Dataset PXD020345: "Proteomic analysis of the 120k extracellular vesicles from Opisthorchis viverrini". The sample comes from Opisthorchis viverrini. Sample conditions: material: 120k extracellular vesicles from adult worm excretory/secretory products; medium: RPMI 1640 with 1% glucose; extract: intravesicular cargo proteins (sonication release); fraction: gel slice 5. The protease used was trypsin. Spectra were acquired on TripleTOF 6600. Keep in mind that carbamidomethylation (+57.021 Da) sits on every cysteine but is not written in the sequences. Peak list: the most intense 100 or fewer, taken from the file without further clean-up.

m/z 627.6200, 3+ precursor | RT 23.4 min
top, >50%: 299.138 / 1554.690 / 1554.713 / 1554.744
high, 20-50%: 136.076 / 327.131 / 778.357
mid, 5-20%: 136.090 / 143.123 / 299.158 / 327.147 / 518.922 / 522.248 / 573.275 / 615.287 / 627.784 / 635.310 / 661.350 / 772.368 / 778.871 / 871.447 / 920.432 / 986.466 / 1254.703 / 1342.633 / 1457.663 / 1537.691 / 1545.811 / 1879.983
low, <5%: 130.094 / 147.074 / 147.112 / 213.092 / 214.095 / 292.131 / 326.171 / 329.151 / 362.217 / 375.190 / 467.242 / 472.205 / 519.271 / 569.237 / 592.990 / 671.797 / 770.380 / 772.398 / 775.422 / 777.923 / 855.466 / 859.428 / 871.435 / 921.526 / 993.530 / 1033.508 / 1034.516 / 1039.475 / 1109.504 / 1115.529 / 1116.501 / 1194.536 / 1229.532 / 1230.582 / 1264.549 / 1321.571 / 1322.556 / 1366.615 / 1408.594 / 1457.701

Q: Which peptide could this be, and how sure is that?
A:
1. YYPDLNEDVHICAGSK (confidence 99%)

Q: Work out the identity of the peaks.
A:
mz,ion
147.112,y1
362.217,y4
522.248,y5
635.310,y6
772.368,y7
871.447,y8
986.466,y9
1115.529,y10
1229.532,y11
615.287,y11++
1342.633,y12
1457.663,y13
1554.713,y14
859.428,y15++
327.131,b2
1109.504,b9
1537.691,y14-NH3
671.797,b11-NH3++
299.138,a2
326.171,internal PDL
472.205,internal DLNE
136.076,Imm-Y

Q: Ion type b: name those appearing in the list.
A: b2 and b9.

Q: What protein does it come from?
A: Trypsin (X801_04015, A0A1S8X055), residues 490 to 505; the same sequence is also encoded elsewhere (other genes: 1).

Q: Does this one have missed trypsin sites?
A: None present.

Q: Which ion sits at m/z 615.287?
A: Ion y11++ is the peak at m/z 615.287: the last 11 residues (NEDVHICAGSK), charge 2+.